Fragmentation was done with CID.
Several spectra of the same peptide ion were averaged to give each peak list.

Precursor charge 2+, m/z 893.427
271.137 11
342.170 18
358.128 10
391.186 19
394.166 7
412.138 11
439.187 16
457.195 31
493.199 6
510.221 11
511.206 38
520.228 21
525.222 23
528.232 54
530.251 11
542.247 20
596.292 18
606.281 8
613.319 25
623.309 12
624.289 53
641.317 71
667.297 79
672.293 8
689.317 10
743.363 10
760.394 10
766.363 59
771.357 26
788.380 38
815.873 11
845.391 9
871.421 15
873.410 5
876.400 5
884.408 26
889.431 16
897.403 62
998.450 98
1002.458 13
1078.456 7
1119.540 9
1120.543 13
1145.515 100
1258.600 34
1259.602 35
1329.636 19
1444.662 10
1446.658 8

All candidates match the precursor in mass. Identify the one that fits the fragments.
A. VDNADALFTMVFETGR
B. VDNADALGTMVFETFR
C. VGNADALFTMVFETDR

The answer is C. The number of matched b and y ions is 1 for A, 0 for B and 18 for C.

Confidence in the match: very strong, 99%
Peaks accounted for:
271.137  b3
342.170  b4
358.128  internal GNAD
391.186  y3
439.187  b5-18
457.195  b5
510.221  b6-18
511.206  b6-17
520.228  y4
528.232  b6
613.319  a7
623.309  b7-18
624.289  b7-17
641.317  b7
667.297  y5
760.394  a8
766.363  y6
771.357  b8-17
788.380  b8
871.421  b9-18
884.408  p-18^2+
889.431  b9
897.403  y7
998.450  y8
1002.458  b10-18
1119.540  b11
1145.515  y9
1258.600  y10
1259.602  y10 isotope
1329.636  y11
1444.662  y12